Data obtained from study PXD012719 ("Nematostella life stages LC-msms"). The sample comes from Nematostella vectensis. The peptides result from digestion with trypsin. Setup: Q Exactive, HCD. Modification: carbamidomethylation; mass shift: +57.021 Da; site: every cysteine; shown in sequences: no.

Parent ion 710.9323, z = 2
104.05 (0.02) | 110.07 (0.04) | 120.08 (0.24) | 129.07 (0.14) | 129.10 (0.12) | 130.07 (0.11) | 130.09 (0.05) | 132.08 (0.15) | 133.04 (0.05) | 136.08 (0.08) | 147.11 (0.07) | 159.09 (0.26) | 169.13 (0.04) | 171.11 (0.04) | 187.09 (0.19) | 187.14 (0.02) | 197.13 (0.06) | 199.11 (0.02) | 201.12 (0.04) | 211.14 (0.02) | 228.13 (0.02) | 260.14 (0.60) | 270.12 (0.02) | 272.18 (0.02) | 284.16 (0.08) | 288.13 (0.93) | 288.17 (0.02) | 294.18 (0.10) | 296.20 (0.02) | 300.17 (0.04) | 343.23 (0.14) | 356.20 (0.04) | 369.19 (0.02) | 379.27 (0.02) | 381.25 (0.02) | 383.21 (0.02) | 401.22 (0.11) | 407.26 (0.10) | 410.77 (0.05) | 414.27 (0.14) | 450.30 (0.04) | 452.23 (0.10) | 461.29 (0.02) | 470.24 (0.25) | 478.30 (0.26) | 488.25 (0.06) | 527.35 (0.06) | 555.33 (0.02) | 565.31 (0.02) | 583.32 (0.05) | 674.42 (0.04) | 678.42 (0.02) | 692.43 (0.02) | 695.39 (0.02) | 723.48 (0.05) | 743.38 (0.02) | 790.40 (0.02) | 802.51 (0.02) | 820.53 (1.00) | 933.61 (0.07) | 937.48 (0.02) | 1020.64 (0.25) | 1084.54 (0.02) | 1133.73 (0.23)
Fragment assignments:
y1 +K 147.11
y3 +PV 343.23
y4 +A 414.27
y5 +I 527.35
y7 +PV 723.48
y8 +P 820.53
y8²⁺ 410.77
y9 +L 933.61
y10 +S 1020.64
y11 +L 1133.73
b2 +TW 288.13
b3 +L 401.22
b4 +S 488.25
y1-H2O 129.10
y1-NH3 130.09
b2-H2O 270.12
b3-H2O 383.21
b4-H2O 470.24
b5-H2O 583.32
a2 260.14
internal-PV-CO 169.13
internal-PV 197.13
internal-LS 201.12
internal-LP 211.14
internal-WL-CO 272.18
internal-PPV 294.18
internal-WL 300.17
internal-PVIA 381.25
internal-LPPV 407.26
internal-PPVIA 478.30
immonium W 159.09
First choice: TWLSLPPVIAPVK
ID confidence: secure
Alternatives: none
PTMs: none | Formula: C70H113N15O16 | Calculated monoisotopic mass: 1419.8490 Da | Intensity explained: 76% | Backbone bonds with an ion: 9 of 12 | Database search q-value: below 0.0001 | Taxon: Nematostella vectensis | Measured neutral mass: 1419.850 Da